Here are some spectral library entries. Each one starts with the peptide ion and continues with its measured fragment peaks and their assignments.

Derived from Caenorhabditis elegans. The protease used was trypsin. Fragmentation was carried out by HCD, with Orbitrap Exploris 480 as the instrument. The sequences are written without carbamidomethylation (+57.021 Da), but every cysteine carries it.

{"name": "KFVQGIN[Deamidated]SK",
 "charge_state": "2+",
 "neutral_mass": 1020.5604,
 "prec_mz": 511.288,
 "mzs": [120.080,129.102,130.065,130.086,132.080,136.076,147.112,175.118,183.147,187.086,199.107,212.139,216.133,219.148,226.117,228.098,228.133,231.148,234.143,246.123,250.117,258.159,259.143,264.079,274.117,274.185,276.169,292.072,345.154,349.171,357.227,375.237,414.193,432.221,434.233,437.188,437.682,454.248,461.650,462.252,486.268,502.283,502.776,513.263,519.274,606.279,630.303,631.313,647.331,656.376,660.326,673.403,677.320,730.372,744.436,746.398,748.356,771.400,788.427,793.423,794.376,848.416,875.459,893.468],
 "intensities": [14,100,4,14,6,6,23,8,3,9,5,3,6,6,4,4,6,6,55,24,3,4,5,16,22,10,5,14,6,22,4,6,6,4,9,6,5,4,3,4,3,4,13,6,12,15,7,11,9,4,3,7,19,14,5,28,45,4,18,4,5,3,7,27],
 "ion": ["Imm-F","y1-18","","y1-17","","","y1","","","","","","y2-18","","","","int. VQ","","y2","","","b2-18","b2-17","","","","b2","","","y3","b3-18","b3","int. QGIN[Deamidated]","int. FVQG","","","","","","y4","b4-17","precursor-18^2+","precursor-17^2+","","y5","","y6-17","","y6","b6-17","","b6","","","","y7","","b7-17","b7","","","","b8","y8"]}
How sure: 99%

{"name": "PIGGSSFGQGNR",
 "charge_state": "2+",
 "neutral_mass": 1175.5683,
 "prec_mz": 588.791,
 "mzs": [129.101,131.117,140.070,175.118,183.148,185.091,202.118,211.143,212.102,230.113,242.149,268.164,325.185,342.128,346.181,413.205,420.194,474.258,531.260,540.260,545.253,579.799,640.298,640.785,650.341,678.333,701.362,765.358,775.375,839.379,850.454,852.390,909.411,947.512,948.485,949.415,966.434,1079.518,1081.500,1089.511],
 "intensities": [1,2,1,4,77,3,1,18,3,1,2,4,2,1,3,1,1,4,7,2,3,3,1,1,5,5,1,7,2,3,1,6,8,10,6,2,100,21,2,1],
 "ion": ["","","","y1","a2","","","b2","","","","b3","b4","","y3","","","","y5","y11^2+","","","","","","y6","","y7","","","","y8","y9","","","y10-17","y10","y11","",""]}
How sure: 99%